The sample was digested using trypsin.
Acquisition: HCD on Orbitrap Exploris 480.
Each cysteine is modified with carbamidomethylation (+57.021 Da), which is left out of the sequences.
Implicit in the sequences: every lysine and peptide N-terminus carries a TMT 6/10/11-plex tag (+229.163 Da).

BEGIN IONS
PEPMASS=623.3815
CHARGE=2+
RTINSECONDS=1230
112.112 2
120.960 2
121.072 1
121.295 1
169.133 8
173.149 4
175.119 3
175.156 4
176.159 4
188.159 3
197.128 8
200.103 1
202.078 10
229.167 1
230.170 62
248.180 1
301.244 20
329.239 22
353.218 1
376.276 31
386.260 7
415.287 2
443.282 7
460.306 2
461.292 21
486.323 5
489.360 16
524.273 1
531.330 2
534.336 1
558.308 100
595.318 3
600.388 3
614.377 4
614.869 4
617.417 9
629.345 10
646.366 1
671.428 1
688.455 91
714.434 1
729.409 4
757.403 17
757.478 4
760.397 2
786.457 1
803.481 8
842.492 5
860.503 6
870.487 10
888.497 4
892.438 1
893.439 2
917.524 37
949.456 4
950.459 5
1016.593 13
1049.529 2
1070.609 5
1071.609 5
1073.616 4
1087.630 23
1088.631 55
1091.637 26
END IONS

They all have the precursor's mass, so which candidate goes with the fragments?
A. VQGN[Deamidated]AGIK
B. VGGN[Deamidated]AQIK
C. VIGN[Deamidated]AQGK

Candidate B: VGGN[Deamidated]AQIK. How many b and y ions does each candidate match? 8 for A, 14 for B and 5 for C.

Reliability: near certain, 99%
Matched peaks: y1+ 376.276, y2+ 489.360, y3+ 617.417, y4+ 688.455, y5+ 803.481, y6+ 860.503, y7+ 917.524, b1+ 329.239, b2+ 386.260, b3+ 443.282, b4+ 558.308, b5+ 629.345, b6+ 757.403, b7+ 870.487, y3-NH3+ 600.388, y4-NH3+ 671.428, y5-NH3+ 786.457, a1+ 301.244, a3+ 415.287, a6+ 729.409, a7+ 842.492, p-H2O++ 614.377, p-NH3++ 614.869, internal-AQ 200.103, cleaved tag 230.170